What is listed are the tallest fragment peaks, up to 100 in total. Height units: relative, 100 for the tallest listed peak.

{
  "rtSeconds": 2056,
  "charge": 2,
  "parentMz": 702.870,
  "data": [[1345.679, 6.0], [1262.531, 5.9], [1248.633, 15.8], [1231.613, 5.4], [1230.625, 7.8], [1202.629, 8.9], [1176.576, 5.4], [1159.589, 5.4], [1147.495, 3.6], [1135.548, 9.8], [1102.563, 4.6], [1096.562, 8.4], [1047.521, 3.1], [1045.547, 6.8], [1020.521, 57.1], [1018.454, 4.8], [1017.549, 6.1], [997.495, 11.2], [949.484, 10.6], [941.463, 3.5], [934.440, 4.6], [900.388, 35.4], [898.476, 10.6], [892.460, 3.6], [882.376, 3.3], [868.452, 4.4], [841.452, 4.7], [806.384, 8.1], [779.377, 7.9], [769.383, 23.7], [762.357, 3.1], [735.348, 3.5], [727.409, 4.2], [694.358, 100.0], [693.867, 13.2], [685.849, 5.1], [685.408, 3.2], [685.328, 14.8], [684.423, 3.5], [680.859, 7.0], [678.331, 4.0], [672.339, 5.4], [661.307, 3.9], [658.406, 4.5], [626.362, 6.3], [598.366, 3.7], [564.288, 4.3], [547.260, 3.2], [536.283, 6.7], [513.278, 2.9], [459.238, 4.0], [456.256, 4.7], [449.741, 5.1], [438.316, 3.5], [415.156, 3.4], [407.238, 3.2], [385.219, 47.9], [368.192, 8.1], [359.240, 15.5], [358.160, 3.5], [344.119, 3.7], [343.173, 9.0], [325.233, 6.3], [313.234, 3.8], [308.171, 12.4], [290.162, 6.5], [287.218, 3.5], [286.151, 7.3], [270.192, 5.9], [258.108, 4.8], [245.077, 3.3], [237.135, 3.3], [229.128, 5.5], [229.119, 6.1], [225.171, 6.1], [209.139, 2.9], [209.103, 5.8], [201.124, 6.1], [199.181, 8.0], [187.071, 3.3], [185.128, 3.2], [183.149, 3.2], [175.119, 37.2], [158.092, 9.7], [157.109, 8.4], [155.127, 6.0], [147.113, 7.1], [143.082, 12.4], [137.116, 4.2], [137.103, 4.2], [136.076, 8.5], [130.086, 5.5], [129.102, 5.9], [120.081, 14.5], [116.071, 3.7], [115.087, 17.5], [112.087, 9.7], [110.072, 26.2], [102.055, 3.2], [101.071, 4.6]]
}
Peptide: RLDAGLTNGFGGAR - 0.99
Modifications: none; Matched intensity: 55%; Protein: Bromodomain-containing protein 1 (BRD1, O95696); Position in protein: 818-831; Observed mass: 1403.725 Da
Matched peaks: {"precursor-NH3++": 694.358, "y11": 1020.521, "b3": 385.219, "y1": 175.119, "y13": 1248.633, "immonium F": 120.081, "precursor-H2O++": 693.867, "b9": 898.476, "y10": 949.484, "y12": 1135.548, "immonium R-NH3": 112.087, "y1-NH3": 158.092, "y4-NH3": 343.173, "a13": 1202.629, "y1-H2O": 157.109, "b3-NH3": 368.192, "y8": 779.377, "b13": 1230.625, "y3-NH3": 286.151, "b10": 1045.547, "b6": 626.362, "a10": 1017.549, "internal LD-CO": 201.124, "internal LD": 229.119, "b2": 270.192, "y2-NH3": 229.128, "b12": 1159.589, "y13-NH3": 1231.613, "b9++": 449.741, "b4": 456.256, "b8": 841.452, "b11": 1102.563, "y6": 564.288, "b7": 727.409, "y7": 678.331, "y7-NH3": 661.307, "a6": 598.366, "y9": 892.460, "internal DA": 187.071, "y6-NH3": 547.260, "y8-NH3": 762.357, "b5": 513.278}

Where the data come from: The sample under study is from Homo sapiens. Recorded for this sample: strain: HEK293; material: cells; extract: total proteome; method: SILAC labelling; fraction: 10. Digested with trypsin. The spectra were recorded with HCD fragmentation.